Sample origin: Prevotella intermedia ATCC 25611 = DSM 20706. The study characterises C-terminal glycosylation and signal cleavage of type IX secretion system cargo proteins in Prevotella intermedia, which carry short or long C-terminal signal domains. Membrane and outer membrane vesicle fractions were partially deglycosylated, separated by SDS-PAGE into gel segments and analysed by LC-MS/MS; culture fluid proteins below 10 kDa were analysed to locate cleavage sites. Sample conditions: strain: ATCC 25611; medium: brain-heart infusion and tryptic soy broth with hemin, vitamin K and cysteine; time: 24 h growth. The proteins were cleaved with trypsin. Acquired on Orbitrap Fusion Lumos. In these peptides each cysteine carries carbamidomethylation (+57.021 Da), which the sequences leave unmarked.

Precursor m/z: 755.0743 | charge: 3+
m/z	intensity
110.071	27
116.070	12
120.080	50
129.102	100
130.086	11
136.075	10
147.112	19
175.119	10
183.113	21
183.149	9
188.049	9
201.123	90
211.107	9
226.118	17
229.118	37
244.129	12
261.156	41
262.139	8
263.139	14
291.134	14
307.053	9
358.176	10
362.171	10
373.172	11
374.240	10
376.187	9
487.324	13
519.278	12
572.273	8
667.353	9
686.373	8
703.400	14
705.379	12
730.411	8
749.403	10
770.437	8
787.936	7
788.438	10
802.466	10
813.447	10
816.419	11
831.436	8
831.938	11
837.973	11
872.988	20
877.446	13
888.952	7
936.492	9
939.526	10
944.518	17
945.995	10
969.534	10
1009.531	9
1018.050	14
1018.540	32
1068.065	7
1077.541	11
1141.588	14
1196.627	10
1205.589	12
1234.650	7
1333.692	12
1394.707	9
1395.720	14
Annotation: 147.112 -> y1; 261.156 -> y2; 374.240 -> y3; 487.324 -> y4; 703.400 -> y6; 802.466 -> y7; 939.526 -> y8; 1333.692 -> y11; 667.353 -> y11++; 787.936 -> y13++; 872.988 -> y15++; 944.518 -> y16++; 1018.050 -> y17++; 229.118 -> b2; 376.187 -> b3; 1196.627 -> b10; 831.436 -> b14++; 888.952 -> b15++; 129.102 -> y1-H2O; 130.086 -> y1-NH3; 244.129 -> y2-NH3; 686.373 -> y6-NH3; 1009.531 -> y17-NH3++; 211.107 -> b2-H2O; 358.176 -> b3-H2O; 572.273 -> b5-H2O; 936.492 -> b16-H2O++; 201.123 -> a2; 749.403 -> precursor-NH3+++; 263.139 -> int FE[Methyl]-CO; 291.134 -> int FE[Methyl]; 362.171 -> int FE[Methyl]A; 110.071 -> H immonium; 120.080 -> F immonium; 788.438 -> y13++ isotope; 831.938 -> b14++ isotope
Possible sequences:
1. EVFE[Methyl]AVLKHEQHVTDLINK: 90%
Chemical formula: C102H163N27O31; Error: +0.1 ppm; Explained intensity: 67%; Backbone bonds with an ion: 14 of 18; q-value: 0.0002; Order not shown by the fragments: E1-V2, A5-V6, L7-K8, H9-E10